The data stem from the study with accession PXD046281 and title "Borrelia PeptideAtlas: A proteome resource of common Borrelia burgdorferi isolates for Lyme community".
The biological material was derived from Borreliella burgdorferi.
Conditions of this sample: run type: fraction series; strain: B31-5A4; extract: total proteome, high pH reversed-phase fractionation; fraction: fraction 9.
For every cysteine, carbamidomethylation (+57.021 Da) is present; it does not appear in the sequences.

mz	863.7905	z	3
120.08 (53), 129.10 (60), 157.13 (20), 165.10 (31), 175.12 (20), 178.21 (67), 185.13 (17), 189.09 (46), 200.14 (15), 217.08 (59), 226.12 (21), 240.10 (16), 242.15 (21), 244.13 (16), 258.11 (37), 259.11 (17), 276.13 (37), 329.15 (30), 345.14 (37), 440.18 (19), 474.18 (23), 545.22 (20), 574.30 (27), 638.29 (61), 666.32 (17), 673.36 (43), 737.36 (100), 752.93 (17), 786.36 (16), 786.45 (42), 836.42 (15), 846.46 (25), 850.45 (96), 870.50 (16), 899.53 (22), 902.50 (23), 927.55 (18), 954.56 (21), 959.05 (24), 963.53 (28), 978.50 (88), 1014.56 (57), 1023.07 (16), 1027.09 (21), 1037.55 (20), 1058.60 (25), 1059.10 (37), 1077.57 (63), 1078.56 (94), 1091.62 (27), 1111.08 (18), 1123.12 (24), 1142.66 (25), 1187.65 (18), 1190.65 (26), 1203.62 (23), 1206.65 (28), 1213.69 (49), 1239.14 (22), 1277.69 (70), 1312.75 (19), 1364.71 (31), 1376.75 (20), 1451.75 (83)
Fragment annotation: 175.12 y1+ +R | 276.13 y4++ +TM[Oxidation]Q | 638.29 y5+ +S | 737.36 y6+ +V | 850.45 y7+ +L | 963.53 y8+ +I | 1078.56 y9+ +D | 1206.65 y10+ +K | 1277.69 y11+ +A | 1376.75 y12+ +V | 752.93 y13++ +K | 902.50 y16++ +LAD | 959.05 y17++ +L | 1023.07 y18++ +Q | 1058.60 y19++ +A | 1123.12 y20++ +E | 217.08 b2+ +SE | 345.14 b3+ +Q | 474.18 b4+ +E | 545.22 b5+ +A | 786.36 b7+ +QL | 574.30 y5-CH4SO+ | 673.36 y6-CH4SO+ | 786.45 y7-CH4SO+ | 899.53 y8-CH4SO+ | 1142.66 y10-CH4SO+ | 1213.69 y11-CH4SO+ | 1312.75 y12-CH4SO+ | 870.50 y16-CH4SO++ | 1014.56 y18-NH3++ | 189.09 a2+ | 157.13 int(LA-CO) | 185.13 int(LA) | 200.14 int(AK) | 240.10 int(EQ-H2O) | 242.15 int(QL) | 244.13 int(DK) | 258.11 int(EQ) | 329.15 int(QEA) | 1059.10 y19++ isotope
First choice: SEQEAQLLADKVAKDILVSTM[Oxidation]QR
How sure: 0.99
Neutral mass: 2588.350 Da